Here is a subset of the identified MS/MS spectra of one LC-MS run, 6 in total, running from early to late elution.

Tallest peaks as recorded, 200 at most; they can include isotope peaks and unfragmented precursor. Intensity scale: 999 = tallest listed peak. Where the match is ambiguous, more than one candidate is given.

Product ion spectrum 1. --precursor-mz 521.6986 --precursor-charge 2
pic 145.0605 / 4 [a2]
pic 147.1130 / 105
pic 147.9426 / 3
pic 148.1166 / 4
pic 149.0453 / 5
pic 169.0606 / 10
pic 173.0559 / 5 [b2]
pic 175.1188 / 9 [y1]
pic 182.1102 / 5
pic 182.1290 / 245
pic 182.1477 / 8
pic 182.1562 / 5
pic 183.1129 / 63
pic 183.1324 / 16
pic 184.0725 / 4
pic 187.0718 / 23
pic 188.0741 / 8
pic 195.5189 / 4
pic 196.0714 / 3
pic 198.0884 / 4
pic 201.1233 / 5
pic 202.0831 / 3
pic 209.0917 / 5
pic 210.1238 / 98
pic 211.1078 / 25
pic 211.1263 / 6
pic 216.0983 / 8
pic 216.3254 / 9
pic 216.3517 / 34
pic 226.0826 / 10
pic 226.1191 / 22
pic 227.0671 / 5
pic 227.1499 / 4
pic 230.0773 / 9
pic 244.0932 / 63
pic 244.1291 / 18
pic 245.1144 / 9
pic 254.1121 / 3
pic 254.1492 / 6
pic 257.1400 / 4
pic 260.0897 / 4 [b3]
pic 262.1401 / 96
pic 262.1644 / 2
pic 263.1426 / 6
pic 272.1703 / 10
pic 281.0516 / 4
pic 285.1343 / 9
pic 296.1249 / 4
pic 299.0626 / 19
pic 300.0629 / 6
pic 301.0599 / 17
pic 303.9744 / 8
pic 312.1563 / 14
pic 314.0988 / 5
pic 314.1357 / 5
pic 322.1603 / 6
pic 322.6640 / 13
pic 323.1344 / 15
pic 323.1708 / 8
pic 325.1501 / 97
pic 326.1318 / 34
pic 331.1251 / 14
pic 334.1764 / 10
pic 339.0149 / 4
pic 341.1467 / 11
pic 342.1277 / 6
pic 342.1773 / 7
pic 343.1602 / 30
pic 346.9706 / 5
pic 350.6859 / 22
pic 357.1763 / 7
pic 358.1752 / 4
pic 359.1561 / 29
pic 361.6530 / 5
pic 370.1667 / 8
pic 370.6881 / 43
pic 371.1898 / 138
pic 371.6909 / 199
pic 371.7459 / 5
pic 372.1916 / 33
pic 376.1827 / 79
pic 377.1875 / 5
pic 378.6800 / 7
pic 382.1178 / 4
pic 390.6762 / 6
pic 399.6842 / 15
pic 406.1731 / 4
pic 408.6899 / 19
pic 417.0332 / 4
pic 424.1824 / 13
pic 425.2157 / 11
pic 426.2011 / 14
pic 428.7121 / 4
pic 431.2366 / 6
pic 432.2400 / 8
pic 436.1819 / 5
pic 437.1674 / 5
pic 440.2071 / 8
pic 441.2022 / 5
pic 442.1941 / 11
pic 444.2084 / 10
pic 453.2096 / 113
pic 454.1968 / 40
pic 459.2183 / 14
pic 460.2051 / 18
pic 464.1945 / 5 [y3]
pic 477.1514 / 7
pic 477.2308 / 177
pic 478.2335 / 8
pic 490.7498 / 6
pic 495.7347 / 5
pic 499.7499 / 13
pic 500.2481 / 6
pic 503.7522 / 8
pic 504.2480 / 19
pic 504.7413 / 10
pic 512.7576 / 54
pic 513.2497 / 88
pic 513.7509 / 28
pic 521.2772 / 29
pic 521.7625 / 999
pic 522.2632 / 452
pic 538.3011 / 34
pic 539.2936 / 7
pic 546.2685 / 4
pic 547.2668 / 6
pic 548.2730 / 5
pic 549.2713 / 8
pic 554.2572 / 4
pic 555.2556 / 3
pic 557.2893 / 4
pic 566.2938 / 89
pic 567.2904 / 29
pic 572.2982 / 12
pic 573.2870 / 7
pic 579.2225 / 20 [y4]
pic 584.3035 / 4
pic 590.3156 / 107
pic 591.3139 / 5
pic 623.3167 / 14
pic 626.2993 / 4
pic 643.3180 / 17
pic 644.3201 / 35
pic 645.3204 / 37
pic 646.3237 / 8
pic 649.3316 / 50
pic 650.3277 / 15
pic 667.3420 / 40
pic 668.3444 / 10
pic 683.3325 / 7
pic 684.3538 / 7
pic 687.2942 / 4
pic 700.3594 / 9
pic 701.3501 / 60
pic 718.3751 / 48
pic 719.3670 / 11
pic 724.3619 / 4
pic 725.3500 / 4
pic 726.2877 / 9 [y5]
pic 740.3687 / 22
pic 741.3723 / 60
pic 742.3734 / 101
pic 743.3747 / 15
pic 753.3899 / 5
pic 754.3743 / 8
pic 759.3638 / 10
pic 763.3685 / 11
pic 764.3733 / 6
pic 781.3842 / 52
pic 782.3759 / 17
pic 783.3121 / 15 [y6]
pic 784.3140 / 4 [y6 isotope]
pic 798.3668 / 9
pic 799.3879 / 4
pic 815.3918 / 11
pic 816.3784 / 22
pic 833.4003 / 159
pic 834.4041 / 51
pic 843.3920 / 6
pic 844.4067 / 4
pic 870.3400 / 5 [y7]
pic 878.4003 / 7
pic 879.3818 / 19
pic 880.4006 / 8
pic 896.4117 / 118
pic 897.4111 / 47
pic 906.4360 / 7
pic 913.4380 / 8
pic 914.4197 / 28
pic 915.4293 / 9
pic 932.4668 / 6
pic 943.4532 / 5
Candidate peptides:
  DGSGFDC(+57.02)ER, 90%
Calculated monoisotopic mass: 1041.3822 Da | Protein match: Dmx like 2 (DMXL2, F1MWB8) | Location: 1781-1789

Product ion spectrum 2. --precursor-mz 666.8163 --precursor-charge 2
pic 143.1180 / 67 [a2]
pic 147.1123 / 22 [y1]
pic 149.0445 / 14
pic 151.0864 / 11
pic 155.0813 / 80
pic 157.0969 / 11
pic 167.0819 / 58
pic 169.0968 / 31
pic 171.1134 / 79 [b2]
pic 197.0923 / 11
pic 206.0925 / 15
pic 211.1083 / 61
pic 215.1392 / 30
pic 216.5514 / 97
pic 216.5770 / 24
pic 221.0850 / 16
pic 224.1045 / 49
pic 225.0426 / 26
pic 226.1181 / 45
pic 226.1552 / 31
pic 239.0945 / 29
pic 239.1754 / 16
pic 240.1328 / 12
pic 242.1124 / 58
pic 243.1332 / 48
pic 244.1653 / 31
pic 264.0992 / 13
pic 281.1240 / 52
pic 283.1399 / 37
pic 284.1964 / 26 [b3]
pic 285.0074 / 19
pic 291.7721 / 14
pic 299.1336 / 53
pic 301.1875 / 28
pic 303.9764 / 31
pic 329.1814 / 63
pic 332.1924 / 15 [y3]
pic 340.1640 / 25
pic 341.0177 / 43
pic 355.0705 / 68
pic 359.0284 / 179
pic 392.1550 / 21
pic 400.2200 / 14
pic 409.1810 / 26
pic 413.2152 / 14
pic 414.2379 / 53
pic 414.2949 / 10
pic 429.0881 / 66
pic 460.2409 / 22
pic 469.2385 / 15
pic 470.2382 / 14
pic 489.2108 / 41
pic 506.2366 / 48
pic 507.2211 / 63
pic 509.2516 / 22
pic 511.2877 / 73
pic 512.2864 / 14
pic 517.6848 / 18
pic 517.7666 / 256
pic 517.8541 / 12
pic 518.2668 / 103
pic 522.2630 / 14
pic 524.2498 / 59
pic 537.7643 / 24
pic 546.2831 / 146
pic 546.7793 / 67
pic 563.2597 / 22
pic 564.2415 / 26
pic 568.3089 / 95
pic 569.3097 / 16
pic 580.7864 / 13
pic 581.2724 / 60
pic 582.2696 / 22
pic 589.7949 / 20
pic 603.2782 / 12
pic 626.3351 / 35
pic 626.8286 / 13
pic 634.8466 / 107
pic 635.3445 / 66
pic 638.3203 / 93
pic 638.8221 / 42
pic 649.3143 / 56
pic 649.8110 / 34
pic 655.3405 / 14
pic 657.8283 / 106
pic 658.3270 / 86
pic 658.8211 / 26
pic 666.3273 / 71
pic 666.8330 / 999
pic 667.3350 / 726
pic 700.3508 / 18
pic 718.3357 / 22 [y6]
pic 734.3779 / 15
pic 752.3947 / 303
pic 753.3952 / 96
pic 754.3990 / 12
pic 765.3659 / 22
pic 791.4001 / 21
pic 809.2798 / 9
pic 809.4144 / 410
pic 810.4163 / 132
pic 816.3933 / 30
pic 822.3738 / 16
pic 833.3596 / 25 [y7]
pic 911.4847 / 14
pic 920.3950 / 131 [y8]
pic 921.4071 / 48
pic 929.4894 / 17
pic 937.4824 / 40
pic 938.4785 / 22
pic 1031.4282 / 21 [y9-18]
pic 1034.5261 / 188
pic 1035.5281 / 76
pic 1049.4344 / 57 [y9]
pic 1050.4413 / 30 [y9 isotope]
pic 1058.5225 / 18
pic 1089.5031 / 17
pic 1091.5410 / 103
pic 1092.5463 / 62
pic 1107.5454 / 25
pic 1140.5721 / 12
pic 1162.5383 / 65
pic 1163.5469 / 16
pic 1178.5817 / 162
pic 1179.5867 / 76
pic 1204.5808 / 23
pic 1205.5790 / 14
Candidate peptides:
  AVLESDEEQGQK, 90%
Calculated monoisotopic mass: 1331.6205 Da | Protein match: Secernin-1 (SCRN1, P83939) | Location: 356-367

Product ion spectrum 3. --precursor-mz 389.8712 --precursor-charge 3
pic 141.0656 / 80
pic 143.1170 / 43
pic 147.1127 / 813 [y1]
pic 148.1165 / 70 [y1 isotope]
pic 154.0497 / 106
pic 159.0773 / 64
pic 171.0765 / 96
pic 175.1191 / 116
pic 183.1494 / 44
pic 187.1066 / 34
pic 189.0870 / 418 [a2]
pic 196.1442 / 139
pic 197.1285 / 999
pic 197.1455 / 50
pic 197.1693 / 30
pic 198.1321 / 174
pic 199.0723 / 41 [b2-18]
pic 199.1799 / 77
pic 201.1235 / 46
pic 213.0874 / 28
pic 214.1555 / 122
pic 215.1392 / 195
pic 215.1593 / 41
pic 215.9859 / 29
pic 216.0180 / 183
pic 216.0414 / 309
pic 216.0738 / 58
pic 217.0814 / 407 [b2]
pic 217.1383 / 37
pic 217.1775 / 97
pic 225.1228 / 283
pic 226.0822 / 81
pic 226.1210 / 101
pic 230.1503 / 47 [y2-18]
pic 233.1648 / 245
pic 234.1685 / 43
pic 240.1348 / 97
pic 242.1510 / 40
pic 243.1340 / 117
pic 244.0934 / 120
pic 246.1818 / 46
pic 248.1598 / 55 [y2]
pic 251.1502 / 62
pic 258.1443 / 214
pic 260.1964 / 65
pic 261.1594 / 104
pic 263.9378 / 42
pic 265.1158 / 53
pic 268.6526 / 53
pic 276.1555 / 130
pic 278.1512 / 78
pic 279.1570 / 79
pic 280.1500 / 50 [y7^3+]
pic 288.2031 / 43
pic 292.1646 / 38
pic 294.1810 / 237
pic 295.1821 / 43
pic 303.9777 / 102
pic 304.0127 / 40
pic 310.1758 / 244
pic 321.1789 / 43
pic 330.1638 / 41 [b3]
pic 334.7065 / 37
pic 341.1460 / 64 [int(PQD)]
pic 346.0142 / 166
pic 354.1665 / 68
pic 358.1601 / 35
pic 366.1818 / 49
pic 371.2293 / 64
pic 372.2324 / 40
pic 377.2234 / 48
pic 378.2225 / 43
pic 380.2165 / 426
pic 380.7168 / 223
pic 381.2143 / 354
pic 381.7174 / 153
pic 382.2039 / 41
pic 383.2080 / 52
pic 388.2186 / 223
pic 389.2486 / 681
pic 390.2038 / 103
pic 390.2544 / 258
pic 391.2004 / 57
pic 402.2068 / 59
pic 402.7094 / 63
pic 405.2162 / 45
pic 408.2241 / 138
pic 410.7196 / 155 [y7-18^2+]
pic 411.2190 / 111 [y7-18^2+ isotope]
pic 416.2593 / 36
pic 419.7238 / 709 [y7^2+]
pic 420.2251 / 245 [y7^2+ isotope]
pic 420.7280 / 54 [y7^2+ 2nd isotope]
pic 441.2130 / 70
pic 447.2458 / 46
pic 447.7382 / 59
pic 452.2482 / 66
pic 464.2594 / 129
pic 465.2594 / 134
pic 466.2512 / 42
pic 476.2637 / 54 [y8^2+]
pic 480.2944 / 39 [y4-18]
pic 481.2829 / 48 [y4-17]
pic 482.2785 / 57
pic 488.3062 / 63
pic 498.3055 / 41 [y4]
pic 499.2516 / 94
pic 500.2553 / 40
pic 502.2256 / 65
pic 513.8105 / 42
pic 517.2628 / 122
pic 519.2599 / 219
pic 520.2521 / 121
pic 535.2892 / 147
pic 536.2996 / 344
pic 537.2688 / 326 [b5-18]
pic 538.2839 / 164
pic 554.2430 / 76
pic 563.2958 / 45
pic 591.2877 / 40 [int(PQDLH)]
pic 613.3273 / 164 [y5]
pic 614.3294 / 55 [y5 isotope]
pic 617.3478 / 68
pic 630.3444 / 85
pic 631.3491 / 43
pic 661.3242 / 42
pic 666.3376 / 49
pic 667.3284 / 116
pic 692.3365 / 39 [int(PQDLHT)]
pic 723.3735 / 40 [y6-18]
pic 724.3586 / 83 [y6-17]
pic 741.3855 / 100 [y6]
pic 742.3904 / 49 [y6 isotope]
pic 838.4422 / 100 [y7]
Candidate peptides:
  SELPQDLHTK, 99%
Calculated monoisotopic mass: 1166.5932 Da | Protein match: Serine/threonine-protein phosphatase 2A 56 kDa regulatory subunit (PPP2R5C, A0ABI0NVY9) | Location: 552-561

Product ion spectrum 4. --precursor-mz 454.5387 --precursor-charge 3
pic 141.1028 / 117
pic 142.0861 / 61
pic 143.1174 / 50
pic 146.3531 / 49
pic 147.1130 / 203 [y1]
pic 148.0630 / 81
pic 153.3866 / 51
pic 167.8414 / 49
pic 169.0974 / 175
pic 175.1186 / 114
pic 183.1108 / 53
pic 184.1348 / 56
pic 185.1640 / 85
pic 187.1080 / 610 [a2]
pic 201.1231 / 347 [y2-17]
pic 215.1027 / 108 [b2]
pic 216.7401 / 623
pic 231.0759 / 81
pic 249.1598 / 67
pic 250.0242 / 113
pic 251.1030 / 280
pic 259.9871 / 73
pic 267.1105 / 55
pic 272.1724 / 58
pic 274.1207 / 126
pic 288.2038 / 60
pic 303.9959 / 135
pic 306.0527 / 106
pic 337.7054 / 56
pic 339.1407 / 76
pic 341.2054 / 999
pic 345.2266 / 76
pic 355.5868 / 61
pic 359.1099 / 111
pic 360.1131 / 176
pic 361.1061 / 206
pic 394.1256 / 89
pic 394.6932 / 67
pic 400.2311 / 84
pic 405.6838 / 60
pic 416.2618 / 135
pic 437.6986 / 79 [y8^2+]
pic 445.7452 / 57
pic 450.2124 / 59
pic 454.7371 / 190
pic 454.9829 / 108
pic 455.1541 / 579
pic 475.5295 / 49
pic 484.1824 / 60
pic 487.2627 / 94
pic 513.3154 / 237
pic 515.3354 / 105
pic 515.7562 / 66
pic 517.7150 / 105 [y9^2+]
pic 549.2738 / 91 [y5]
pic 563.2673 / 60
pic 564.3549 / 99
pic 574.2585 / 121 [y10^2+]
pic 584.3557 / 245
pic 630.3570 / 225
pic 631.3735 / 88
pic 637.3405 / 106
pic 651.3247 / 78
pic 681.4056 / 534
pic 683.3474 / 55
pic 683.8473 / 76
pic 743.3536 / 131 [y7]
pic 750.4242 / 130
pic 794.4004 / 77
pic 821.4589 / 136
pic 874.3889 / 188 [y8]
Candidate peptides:
  DVLC(+57.02)MGHAEMAK, 99%
Calculated monoisotopic mass: 1360.5938 Da | Protein match: 6-phosphogluconate dehydrogenase, decarboxylating (PGD, A0A3S5ZPM3) | Location: 283-294

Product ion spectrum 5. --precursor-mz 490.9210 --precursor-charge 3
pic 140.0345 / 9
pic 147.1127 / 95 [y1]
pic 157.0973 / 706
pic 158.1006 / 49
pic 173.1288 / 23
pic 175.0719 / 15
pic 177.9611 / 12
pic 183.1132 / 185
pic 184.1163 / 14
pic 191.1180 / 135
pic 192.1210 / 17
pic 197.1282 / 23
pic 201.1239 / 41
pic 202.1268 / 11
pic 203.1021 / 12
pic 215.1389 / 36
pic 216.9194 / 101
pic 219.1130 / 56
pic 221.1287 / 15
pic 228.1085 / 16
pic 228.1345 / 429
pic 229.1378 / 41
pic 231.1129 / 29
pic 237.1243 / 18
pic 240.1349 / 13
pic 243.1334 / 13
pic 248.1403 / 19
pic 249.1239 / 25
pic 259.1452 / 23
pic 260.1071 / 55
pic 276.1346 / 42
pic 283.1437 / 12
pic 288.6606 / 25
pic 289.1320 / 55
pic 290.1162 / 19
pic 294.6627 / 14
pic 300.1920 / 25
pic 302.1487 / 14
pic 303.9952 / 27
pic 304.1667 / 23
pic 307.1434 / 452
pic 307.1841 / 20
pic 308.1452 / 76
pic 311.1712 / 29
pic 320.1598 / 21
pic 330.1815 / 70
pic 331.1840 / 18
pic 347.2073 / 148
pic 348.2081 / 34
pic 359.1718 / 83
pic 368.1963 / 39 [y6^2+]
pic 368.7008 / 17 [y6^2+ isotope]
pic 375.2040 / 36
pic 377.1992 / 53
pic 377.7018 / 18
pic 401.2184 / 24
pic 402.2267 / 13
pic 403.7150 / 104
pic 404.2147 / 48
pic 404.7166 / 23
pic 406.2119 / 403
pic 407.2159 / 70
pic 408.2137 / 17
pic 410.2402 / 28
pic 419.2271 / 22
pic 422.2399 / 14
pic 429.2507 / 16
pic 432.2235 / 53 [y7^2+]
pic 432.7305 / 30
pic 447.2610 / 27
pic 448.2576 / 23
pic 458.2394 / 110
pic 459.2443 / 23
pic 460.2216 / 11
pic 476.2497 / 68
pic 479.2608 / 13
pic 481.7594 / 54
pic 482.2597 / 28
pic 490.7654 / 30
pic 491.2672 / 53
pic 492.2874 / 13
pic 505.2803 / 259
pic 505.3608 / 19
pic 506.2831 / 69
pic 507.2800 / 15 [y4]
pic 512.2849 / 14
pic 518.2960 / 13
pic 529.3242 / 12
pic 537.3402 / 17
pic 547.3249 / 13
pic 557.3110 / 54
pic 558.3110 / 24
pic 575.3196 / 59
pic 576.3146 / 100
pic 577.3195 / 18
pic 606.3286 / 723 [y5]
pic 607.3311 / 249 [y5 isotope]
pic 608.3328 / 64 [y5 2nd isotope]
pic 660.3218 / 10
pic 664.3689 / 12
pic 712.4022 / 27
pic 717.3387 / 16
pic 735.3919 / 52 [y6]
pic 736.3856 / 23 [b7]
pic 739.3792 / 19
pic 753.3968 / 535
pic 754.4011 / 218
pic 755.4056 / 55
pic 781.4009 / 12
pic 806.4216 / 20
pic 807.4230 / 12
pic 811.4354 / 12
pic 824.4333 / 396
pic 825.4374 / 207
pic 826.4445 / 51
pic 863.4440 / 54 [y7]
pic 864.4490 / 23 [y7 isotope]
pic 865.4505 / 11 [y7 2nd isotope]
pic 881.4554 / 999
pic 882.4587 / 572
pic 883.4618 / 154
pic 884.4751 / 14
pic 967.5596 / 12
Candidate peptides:
  (+42.01)-AGRSPPQEVGRM(+15.99)K, 90%
Calculated monoisotopic mass: 1469.7409 Da | Protein match: Peptidyl-prolyl cis-trans isomerase (PPIH, A0AAF6YMS9) | Location: 2-14
Further peaks fit a co-eluting peptide: VGAFTVVC(+57.02)K/2 at m/z 490.76, with b2 157.0973; b3 228.1345; y2 307.1434; b4 375.2040; y3 406.2119; b5 476.2497; y4 505.2803; b6 575.3196; y6 753.3968; y7 824.4333; y8 881.4554

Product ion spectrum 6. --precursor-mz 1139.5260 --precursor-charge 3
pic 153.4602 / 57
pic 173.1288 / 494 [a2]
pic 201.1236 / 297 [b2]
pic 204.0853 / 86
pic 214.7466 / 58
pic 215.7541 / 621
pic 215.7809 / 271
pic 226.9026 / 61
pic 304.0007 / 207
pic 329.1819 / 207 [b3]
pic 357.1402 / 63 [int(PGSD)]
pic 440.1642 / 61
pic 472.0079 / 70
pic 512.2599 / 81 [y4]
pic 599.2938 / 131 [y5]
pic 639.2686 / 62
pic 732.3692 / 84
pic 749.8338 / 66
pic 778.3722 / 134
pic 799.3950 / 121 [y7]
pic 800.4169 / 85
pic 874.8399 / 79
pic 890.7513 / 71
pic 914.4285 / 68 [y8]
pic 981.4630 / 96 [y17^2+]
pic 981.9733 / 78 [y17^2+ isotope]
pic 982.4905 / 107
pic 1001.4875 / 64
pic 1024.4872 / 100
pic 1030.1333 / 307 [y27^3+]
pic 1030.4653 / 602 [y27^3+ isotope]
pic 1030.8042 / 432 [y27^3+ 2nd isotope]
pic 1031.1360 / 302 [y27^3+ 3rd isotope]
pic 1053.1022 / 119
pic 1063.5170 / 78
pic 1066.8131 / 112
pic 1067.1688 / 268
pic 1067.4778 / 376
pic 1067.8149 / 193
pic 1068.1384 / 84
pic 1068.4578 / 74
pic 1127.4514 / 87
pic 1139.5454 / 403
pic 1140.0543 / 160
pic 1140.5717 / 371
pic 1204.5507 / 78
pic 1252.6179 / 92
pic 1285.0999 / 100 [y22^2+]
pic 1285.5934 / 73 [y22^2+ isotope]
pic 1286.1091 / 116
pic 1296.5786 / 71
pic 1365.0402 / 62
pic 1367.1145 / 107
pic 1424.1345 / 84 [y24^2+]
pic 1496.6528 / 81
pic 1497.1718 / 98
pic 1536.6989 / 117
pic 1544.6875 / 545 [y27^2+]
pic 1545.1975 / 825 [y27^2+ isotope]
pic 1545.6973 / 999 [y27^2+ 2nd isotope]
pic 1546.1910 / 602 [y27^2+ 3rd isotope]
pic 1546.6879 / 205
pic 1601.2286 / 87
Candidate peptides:
  SIQPGSDYYELSDTRESVQEAFDTVSPMHK, 90%
Calculated monoisotopic mass: 3415.5514 Da | Protein match: Microtubule-associated protein (MAP2, F1MEW3) | Location: 753-782

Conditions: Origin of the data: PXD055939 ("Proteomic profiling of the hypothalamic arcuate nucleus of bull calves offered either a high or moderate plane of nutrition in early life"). The sample analysed here came from Bos taurus. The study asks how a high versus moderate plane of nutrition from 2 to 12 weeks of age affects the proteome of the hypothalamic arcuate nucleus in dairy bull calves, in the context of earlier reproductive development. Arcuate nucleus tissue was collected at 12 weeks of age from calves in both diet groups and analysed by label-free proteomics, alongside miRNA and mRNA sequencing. The sample: material: hypothalamic arcuate nucleus. Protease for the digest: trypsin. Tandem mass spectra were obtained on Q Exactive HF by means of HCD fragmentation.